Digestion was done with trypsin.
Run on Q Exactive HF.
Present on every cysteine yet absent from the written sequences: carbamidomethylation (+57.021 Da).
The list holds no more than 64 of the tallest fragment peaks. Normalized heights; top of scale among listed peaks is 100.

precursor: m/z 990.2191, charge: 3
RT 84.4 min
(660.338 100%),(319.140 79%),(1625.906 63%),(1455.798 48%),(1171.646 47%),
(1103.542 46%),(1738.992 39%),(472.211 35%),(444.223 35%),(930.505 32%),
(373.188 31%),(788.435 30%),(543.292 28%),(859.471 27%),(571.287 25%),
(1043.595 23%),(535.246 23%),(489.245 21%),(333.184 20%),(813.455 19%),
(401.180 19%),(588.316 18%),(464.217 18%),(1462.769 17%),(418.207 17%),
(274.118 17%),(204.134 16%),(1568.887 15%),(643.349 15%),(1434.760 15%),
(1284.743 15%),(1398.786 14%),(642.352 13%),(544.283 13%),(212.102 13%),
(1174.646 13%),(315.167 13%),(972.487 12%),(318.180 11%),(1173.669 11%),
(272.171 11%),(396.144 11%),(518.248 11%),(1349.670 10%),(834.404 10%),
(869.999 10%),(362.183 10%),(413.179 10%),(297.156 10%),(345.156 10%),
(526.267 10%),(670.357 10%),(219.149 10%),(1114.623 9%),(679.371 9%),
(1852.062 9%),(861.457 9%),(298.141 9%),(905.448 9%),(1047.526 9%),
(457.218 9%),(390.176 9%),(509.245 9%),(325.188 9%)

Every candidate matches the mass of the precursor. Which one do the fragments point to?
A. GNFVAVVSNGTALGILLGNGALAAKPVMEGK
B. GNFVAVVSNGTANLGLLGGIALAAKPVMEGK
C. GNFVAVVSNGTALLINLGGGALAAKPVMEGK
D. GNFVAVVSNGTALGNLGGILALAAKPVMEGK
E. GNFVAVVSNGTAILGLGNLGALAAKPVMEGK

Candidate E. The number of matched b and y ions is 19 for A, 14 for B, 20 for C, 15 for D and 22 for E.

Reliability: 0.98
Fragment assignments: y6 = 660.338 | b3 = 319.140 | y17 = 1625.906 | y15 = 1455.798 | y12 = 1171.646 | y18 = 1738.992 | b5-NH3 = 472.211 | y9 = 930.505 | y7 = 788.435 | y8 = 859.471 | b6-NH3 = 571.287 | y10 = 1043.595 | b5 = 489.245 | y17 2+ = 813.455 | b4-NH3 = 401.180 | b6 = 588.316 | y4 = 464.217 | b4 = 418.207 | y2 = 204.134 | y16 = 1568.887 | y13 = 1284.743 | y14 = 1398.786 | y3-H2O = 315.167 | internal FVA = 318.180 | y18 2+ = 869.999 | b7-NH3 = 670.357 | y11 = 1114.623 | y19 = 1852.062